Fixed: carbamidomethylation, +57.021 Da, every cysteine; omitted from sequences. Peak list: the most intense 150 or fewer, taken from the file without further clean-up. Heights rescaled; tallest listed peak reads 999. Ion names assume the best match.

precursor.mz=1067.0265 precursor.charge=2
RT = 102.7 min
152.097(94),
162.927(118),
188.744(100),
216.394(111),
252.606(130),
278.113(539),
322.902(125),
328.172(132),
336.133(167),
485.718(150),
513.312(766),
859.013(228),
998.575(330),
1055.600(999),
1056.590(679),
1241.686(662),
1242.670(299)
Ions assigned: 513.312 y4 | 998.575 y8 | 1055.600 y9 +G | 1241.686 y10 +W
Best hit: VDAEDNTFWGPFIQPQIR, 60%
Precursor neutral mass: 2132.038 Da

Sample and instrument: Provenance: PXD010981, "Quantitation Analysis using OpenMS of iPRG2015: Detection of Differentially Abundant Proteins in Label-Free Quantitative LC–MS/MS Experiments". Sample source (organism): Saccharomyces cerevisiae. Experimental condition: strain: S288c (ATCC 204508); material: tryptic digest of whole cells with spiked-in protein digests; spike-in mixture: sample 1. Digestion of the proteins employed trypsin. Fragmentation was carried out by HCD, with Q Exactive as the instrument.